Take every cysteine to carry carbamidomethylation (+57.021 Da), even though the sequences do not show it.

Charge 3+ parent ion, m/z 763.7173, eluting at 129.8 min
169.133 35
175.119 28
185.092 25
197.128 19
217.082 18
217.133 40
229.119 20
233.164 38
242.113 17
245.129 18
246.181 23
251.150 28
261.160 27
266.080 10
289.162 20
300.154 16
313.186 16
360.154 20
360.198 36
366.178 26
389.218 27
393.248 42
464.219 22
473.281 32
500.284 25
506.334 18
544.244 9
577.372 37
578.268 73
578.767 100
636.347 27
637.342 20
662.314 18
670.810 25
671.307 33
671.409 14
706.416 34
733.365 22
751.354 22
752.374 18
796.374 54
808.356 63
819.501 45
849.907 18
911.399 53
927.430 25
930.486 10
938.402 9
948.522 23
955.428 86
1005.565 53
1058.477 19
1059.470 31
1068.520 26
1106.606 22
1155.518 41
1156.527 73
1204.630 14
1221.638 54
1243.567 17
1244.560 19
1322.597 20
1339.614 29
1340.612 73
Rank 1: LHDVNGDGFLDTGELEALFVK 0.99
Monoisotopic mass: 2288.1325 Da; Precursor error: -1.1 ppm; Protein match: EF-hand domain-containing protein (NEMVEDRAFT_v1g98857, A7RZI2); Residues: 239-259; Organism: Nematostella vectensis; Observed mass: 2288.130 Da; Order not fixed by the main ion series: L1-H2, V4-G8, V20-K21
Peaks accounted for:
955.43: b9
808.36: b8
1221.64: y11
1005.57: y9
819.50: y7
393.25: y3
577.37: y5
706.42: y6
671.31: b13++
251.15: b2
366.18: b3
1068.52: b10
927.43: a9
246.18: y2
1106.61: y10
197.13: y3++
506.33: y4
300.15: internal GEL
938.40: b9-NH3
Likely also present: FLQFASGPVPSPFDCYLANR [z=3] - y1 175.12, b2 261.16, y2 289.16, y3 360.20, b3 389.22, y4 473.28, y5 636.35, y6 796.37, y7 911.40, y8 1058.48, y9 1155.52, y11 1339.61

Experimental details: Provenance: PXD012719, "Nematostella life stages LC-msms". The sample was taken from Nematostella vectensis. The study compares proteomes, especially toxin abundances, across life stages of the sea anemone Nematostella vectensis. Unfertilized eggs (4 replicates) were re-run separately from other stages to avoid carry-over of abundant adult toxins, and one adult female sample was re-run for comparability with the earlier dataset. The protease here was trypsin. The instrument in this experiment was Q Exactive; ions were fragmented by HCD.